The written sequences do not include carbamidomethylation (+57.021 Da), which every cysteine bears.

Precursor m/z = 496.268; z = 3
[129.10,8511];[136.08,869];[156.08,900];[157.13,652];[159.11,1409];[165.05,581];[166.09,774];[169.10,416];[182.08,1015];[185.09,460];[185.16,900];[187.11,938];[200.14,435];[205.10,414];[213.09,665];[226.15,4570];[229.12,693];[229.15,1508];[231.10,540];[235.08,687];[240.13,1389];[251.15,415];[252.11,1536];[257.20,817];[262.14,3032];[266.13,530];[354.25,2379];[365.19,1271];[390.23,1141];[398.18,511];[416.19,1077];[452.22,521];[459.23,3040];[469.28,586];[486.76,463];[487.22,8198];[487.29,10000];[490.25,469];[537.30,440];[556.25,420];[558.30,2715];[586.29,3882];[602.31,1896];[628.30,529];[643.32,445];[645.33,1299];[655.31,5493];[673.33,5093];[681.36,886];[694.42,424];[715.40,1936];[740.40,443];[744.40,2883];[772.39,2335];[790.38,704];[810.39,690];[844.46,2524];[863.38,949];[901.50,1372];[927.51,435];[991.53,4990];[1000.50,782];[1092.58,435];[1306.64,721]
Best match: RDGSAVSVIDPKKD [0.99]
Modifications: none | Explained intensity: 63% | Backbone bonds with an ion: 9 of 13 | Taxon: Caenorhabditis elegans | Peptide ends: one end was not made by the enzyme | Order not shown by the fragments: R1-S4, K13-D14
Annotation:
[129.10,8511] (unassigned);[136.08,869] (unassigned);[156.08,900] (b3-H2O 2+);[157.13,652] (unassigned);[159.11,1409] (unassigned);[165.05,581] (unassigned);[166.09,774] (unassigned);[169.10,416] (unassigned);[182.08,1015] (unassigned);[185.09,460] (internal DP-CO);[185.16,900] (unassigned);[187.11,938] (y3-NH3 2+);[200.14,435] (unassigned);[205.10,414] (unassigned);[213.09,665] (internal DP);[226.15,4570] (internal PK);[229.12,693] (internal ID);[229.15,1508] (unassigned);[231.10,540] (unassigned);[235.08,687] (unassigned);[240.13,1389] (unassigned);[251.15,415] (unassigned);[252.11,1536] (unassigned);[257.20,817] (internal KK);[262.14,3032] (y2);[266.13,530] (unassigned);[354.25,2379] (internal PKK);[365.19,1271] (unassigned);[390.23,1141] (y3);[398.18,511] (b4-H2O);[416.19,1077] (b4);[452.22,521] (unassigned);[459.23,3040] (a5);[469.28,586] (y4-H2O);[486.76,463] (unassigned);[487.22,8198] (b5);[487.29,10000] (y4);[490.25,469] (unassigned);[537.30,440] (unassigned);[556.25,420] (unassigned);[558.30,2715] (a6);[586.29,3882] (b6);[602.31,1896] (y5);[628.30,529] (unassigned);[643.32,445] (unassigned);[645.33,1299] (a7);[655.31,5493] (b7-H2O);[673.33,5093] (b7);[681.36,886] (unassigned);[694.42,424] (unassigned);[715.40,1936] (y6);[740.40,443] (unassigned);[744.40,2883] (a8);[772.39,2335] (b8);[790.38,704] (unassigned);[810.39,690] (unassigned);[844.46,2524] (unassigned);[863.38,949] (unassigned);[901.50,1372] (y8);[927.51,435] (unassigned);[991.53,4990] (unassigned);[1000.50,782] (b10);[1092.58,435] (unassigned);[1306.64,721] (unassigned)

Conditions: The sample under study is from Caenorhabditis elegans. The sample: strain: syp-4::ha(ie29); gfp::cosa-1(meIs8); genotype: HA-tagged SYP-4, GFP-tagged COSA-1; material: meiotic nuclei from germline; time: young adult (48 hours after L1); medium: peptone-enriched nematode growth medium with E. coli OP50; treatment: bait: anti-HA antibody (SYP-4::HA); extract: anti-HA immunoprecipitation, in-gel digestion. Cleaved with chymotrypsin.